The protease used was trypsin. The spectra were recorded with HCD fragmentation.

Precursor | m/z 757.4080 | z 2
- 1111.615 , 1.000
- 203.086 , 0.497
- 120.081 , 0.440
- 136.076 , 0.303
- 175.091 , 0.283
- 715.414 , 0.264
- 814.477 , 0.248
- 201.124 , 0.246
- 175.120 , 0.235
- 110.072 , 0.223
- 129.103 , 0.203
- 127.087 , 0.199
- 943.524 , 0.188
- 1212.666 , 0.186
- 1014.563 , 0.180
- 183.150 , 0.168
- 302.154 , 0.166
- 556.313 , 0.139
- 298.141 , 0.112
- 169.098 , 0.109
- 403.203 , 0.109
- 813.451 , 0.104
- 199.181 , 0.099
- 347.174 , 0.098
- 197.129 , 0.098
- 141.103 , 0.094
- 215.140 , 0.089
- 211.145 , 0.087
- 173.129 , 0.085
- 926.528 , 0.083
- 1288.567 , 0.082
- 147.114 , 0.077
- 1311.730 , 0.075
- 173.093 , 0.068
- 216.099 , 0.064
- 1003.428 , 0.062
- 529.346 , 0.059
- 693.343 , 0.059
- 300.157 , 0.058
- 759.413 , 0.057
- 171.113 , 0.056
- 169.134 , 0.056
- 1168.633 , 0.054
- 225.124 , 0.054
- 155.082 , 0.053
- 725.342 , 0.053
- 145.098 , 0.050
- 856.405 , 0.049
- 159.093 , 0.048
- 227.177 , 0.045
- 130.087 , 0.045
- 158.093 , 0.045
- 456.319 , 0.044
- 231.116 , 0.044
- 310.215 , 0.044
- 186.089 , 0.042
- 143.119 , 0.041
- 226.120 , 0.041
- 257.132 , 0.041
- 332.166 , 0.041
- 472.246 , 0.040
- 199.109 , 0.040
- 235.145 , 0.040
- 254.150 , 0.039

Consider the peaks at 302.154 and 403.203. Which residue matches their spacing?
Difference 101.049, in line with threonine (T) (residue mass 101.048).

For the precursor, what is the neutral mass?
Neutral mass: 1512.801 Da; formula: (m/z − 1.00728) × 2.

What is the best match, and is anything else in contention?
  AMVTPAEVGEQLLR, 99%

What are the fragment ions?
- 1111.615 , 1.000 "y10"
- 203.086 , 0.497 "b2"
- 120.081 , 0.440 "unknown"
- 136.076 , 0.303 "unknown"
- 175.091 , 0.283 "a2"
- 715.414 , 0.264 "y6"
- 814.477 , 0.248 "y7"
- 201.124 , 0.246 "int VT"
- 175.120 , 0.235 "y1"
- 110.072 , 0.223 "unknown"
- 129.103 , 0.203 "unknown"
- 127.087 , 0.199 "unknown"
- 943.524 , 0.188 "y8"
- 1212.666 , 0.186 "y11"
- 1014.563 , 0.180 "y9"
- 183.150 , 0.168 "unknown"
- 302.154 , 0.166 "b3"
- 556.313 , 0.139 "y10^2"
- 298.141 , 0.112 "int PAE"
- 169.098 , 0.109 "int PA"
- 403.203 , 0.109 "b4"
- 813.451 , 0.104 "unknown"
- 199.181 , 0.099 "int LL-CO"
- 347.174 , 0.098 "unknown"
- 197.129 , 0.098 "unknown"
- 141.103 , 0.094 "int PA-CO"
- 215.140 , 0.089 "unknown"
- 211.145 , 0.087 "unknown"
- 173.129 , 0.085 "int VT-CO"
- 926.528 , 0.083 "unknown"
- 1288.567 , 0.082 "unknown"
- 147.114 , 0.077 "unknown"
- 1311.730 , 0.075 "y12"
- 173.093 , 0.068 "unknown"
- 216.099 , 0.064 "unknown"
- 1003.428 , 0.062 "unknown"
- 529.346 , 0.059 "y4"
- 693.343 , 0.059 "unknown"
- 300.157 , 0.058 "int AEV"
- 759.413 , 0.057 "unknown"
- 171.113 , 0.056 "int TP-CO"
- 169.134 , 0.056 "unknown"
- 1168.633 , 0.054 "unknown"
- 225.124 , 0.054 "unknown"
- 155.082 , 0.053 "unknown"
- 725.342 , 0.053 "unknown"
- 145.098 , 0.050 "unknown"
- 856.405 , 0.049 "unknown"
- 159.093 , 0.048 "unknown"
- 227.177 , 0.045 "int LL"
- 130.087 , 0.045 "unknown"
- 158.093 , 0.045 "y1-NH3"
- 456.319 , 0.044 "unknown"
- 231.116 , 0.044 "int MV"
- 310.215 , 0.044 "unknown"
- 186.089 , 0.042 "unknown"
- 143.119 , 0.041 "unknown"
- 226.120 , 0.041 "unknown"
- 257.132 , 0.041 "unknown"
- 332.166 , 0.041 "int MVT"
- 472.246 , 0.040 "unknown"
- 199.109 , 0.040 "int TP"
- 235.145 , 0.040 "unknown"
- 254.150 , 0.039 "unknown"

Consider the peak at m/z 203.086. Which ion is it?
m/z 203.086 is assigned as b2, that is, the first 2 residues (AM), charge 1+.